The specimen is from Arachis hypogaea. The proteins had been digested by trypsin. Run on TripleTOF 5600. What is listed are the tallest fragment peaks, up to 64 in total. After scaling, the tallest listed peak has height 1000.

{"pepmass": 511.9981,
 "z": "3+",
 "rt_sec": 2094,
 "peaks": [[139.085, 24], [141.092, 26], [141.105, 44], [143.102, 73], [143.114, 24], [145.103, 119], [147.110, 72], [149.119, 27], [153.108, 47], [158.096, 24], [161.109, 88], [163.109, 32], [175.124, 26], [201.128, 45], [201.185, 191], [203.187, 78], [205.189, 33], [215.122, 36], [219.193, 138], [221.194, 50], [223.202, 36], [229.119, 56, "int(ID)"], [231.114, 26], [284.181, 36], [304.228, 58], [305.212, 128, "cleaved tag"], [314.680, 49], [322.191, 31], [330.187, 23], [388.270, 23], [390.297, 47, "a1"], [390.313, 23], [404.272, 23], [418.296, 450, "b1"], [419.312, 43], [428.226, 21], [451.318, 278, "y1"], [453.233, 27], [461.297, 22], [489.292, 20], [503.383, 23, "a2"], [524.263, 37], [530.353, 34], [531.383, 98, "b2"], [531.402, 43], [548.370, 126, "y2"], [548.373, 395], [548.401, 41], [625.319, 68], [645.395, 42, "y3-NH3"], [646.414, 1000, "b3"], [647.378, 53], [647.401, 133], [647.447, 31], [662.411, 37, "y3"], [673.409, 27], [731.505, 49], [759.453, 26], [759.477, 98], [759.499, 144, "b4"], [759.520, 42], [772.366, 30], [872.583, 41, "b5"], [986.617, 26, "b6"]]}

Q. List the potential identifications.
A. [+304.2054]-LIDILNPK[+304.2054], high

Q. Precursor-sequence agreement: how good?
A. Referenced to the computed m/z of 511.9990, the error is -1.7 ppm.

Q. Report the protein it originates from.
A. Phospho-2-dehydro-3-deoxyheptonate aldolase (Ahy_A10g050833, A0A445BAL3), residues 371 to 378.